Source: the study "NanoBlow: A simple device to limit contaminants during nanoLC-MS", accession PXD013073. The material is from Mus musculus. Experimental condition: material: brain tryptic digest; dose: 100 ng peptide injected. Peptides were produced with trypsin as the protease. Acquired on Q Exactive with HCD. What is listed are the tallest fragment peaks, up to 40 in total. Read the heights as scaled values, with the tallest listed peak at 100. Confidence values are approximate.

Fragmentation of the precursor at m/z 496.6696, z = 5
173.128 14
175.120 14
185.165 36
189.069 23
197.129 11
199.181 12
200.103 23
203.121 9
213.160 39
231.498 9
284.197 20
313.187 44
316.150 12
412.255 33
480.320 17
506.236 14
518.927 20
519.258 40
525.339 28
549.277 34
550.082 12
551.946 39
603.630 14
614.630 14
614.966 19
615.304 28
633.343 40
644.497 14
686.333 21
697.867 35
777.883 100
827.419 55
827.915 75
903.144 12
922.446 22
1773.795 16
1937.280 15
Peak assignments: 175.120 y1 +R; 549.277 y4 +PNY; 686.333 y5 +H; 633.343 y10++; 697.867 y11++ +E; 777.883 y12++ +C[Carbamidomethyl]; 518.927 y12+++; 827.419 y13++ +V; 551.946 y13+++; 614.630 y15+++ +GM; 213.160 b2 +VL; 284.197 b3 +A; 412.255 b4 +Q; 525.339 b5 +L; 185.165 a2; 189.069 GM internal; 200.103 AQ internal; 313.187 LAQ internal; 614.966 y15+++ isotope; 615.304 y15+++ 2nd isotope; 827.915 y13++ isotope
Top candidate: VLAQLLGMVC[Carbamidomethyl]EVRPQVHPNYR - confident
Mods: carbamidomethylation on C10; Calculated mass: 2478.2988 Da; Error: +5.2 ppm; Backbone bonds with an ion: 12 of 20; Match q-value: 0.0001; Protein match: V-type proton ATPase subunit G 2 (Atp6v1g2, Q9WTT4); Measured neutral mass: 2478.312 Da; Residues whose order the peaks leave open: V1-L2, G7-M8, V12-V16, P18-Y20